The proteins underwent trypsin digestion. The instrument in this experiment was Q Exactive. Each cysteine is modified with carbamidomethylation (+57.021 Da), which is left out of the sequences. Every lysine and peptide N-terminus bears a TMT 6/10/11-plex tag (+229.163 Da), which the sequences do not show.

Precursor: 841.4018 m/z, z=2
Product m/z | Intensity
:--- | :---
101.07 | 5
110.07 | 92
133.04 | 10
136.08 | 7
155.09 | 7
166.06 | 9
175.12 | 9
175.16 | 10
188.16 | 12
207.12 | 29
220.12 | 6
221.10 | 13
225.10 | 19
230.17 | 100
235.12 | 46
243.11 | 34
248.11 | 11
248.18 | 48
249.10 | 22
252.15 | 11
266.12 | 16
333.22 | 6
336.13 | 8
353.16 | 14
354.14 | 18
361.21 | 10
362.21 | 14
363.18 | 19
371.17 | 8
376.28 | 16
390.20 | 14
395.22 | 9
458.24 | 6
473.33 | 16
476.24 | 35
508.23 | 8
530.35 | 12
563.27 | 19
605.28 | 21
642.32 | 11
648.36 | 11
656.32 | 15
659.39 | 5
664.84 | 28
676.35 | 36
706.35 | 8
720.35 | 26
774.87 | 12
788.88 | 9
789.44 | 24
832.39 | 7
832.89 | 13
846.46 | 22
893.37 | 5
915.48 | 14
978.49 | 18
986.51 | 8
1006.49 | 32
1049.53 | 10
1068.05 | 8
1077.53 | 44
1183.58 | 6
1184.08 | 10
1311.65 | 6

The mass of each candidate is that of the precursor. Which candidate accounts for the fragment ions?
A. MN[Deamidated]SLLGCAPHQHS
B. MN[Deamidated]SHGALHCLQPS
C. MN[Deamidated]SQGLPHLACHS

The answer is MN[Deamidated]SLLGCAPHQHS, option A. Series b and y, matched ions: 17 for A, 5 for B and 6 for C.

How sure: 0.99
Assignments:
| m/z | ion |
|---|---|
| 101.07 | imm(Q) |
| 110.07 | imm(H) |
| 133.04 | imm(C(cam)) |
| 207.12 | internal-PH-CO |
| 225.10 | y2-H2O |
| 230.17 | tag ion |
| 235.12 | internal-PH |
| 243.11 | y2 |
| 266.12 | internal-HQ |
| 333.22 | a1 |
| 353.16 | y3-H2O |
| 354.14 | y3-NH3 |
| 361.21 | b1 |
| 363.18 | internal-PHQ |
| 371.17 | y3 |
| 476.24 | b2 |
| 508.23 | y4 |
| 563.27 | b3 |
| 605.28 | y5 |
| 648.36 | a4 |
| 656.32 | b10^2 |
| 676.35 | b4 |
| 720.35 | b11^2 |
| 788.88 | b12^2 |
| 789.44 | b5 |
| 832.39 | precursor-H2O^2 |
| 832.89 | precursor-NH3^2 |
| 846.46 | b6 |
| 893.37 | y8 |
| 978.49 | a7 |
| 1006.49 | b7 |
| 1049.53 | a8 |
| 1077.53 | b8 |
| 1311.65 | b10 |